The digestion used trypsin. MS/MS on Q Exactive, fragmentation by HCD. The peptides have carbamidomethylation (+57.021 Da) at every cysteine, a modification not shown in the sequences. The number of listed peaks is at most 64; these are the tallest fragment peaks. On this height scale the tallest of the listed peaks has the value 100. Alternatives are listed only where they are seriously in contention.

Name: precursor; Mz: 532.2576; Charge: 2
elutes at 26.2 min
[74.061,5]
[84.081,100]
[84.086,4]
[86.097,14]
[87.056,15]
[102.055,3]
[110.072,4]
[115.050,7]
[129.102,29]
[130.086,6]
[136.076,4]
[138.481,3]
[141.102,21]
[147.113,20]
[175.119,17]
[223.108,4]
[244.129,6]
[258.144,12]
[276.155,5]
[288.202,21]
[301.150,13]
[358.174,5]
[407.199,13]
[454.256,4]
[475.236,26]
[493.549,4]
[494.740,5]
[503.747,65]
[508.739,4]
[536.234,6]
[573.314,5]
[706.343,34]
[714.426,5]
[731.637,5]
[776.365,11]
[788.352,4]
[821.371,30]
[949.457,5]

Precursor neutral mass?
Result 1062.501 Da; calc: (m/z − 1.00728) × 2.

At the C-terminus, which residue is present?
Lysine, symbol K.

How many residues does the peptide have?
It contains 8 residues.

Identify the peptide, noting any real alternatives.
K[+114.0429]DGLEMEK, confident

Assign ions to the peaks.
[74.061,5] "?"
[84.081,100] "immonium K-NH3"
[84.086,4] "?"
[86.097,14] "immonium L/I"
[87.056,15] "?"
[102.055,3] "immonium E"
[110.072,4] "?"
[115.050,7] "?"
[129.102,29] "y1-H2O+"
[130.086,6] "y1-NH3+"
[136.076,4] "?"
[138.481,3] "?"
[141.102,21] "?"
[147.113,20] "y1+"
[175.119,17] "?"
[223.108,4] "?"
[244.129,6] "?"
[258.144,12] "y2-H2O+"
[276.155,5] "y2+"
[288.202,21] "?"
[301.150,13] "?"
[358.174,5] "b2+"
[407.199,13] "y3+"
[454.256,4] "?"
[475.236,26] "?"
[493.549,4] "?"
[494.740,5] "?"
[503.747,65] "?"
[508.739,4] "?"
[536.234,6] "y4+"
[573.314,5] "?"
[706.343,34] "y6+"
[714.426,5] "?"
[731.637,5] "?"
[776.365,11] "?"
[788.352,4] "b6+"
[821.371,30] "y7+"
[949.457,5] "?"

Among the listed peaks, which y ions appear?
y1, y2, y3, y4, y6 and y7.

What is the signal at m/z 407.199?
The ion at m/z 407.199 is y3+, corresponding to the last 3 residues (MEK), charge 1+.